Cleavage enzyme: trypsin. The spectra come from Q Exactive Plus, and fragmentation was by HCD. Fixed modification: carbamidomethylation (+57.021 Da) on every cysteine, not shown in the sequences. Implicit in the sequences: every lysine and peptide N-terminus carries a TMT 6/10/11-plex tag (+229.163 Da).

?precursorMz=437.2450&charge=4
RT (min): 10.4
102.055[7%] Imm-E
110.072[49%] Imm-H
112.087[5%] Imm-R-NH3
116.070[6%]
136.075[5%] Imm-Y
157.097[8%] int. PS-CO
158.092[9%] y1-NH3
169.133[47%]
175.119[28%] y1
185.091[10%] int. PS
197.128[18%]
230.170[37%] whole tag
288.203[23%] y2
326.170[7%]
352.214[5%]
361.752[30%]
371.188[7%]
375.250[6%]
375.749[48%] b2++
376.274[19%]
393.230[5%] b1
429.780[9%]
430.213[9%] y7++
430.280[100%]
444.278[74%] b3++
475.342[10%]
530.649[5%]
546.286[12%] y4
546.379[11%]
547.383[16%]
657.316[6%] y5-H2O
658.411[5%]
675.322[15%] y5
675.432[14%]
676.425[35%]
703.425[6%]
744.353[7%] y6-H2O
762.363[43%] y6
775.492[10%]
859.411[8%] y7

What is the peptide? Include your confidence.
YKHPSEEELR
Confidence: very high

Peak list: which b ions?
b1, b2 and b3.

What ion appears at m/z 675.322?
The annotation at m/z 675.322 is y5, which stands for the last 5 residues (EEELR), charge 1+.

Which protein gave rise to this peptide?
Transmembrane protein 161A (TMEM161A, A0A8V1AJG8), residues 317 to 326.

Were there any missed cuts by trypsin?
The missed-cleavage count is 1, with no cut after K2.